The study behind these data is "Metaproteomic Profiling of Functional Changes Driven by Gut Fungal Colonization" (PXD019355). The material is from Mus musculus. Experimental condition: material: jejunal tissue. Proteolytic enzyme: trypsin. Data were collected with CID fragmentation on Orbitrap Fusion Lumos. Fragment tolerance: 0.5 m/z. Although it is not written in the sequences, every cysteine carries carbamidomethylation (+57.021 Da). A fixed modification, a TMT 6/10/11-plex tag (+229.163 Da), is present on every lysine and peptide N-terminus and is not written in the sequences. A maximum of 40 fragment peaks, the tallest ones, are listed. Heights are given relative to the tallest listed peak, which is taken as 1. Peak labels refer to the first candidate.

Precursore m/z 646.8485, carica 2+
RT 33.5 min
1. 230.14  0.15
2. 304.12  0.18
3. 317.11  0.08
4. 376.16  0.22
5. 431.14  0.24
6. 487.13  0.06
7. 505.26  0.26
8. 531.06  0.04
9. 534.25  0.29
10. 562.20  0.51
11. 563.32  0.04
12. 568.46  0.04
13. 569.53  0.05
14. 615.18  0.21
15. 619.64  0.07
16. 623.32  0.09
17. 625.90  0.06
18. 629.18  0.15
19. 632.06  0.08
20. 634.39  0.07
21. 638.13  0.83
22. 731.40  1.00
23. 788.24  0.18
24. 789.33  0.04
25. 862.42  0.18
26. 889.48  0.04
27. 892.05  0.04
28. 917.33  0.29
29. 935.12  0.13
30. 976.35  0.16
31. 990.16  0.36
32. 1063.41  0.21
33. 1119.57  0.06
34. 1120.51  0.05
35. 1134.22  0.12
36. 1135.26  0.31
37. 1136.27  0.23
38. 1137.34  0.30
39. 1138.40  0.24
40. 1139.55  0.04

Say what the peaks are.
ion	m/z
y1	376.16
y2	505.26
y3	634.39
y4	731.40
y5	862.42
y6	976.35
b1	317.11
b2	431.14
b3	562.20
b5	788.24
b6	917.33
y2-H2O	487.13
a3	534.25
p-H2O++	638.13
b3 M+1	563.32
b5 M+1	789.33

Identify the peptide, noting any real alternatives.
{"SNMPEEK": "near certain"}

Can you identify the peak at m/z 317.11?
The ion observed at m/z 317.11 is b1. It represents the first residue (S), charge 1+.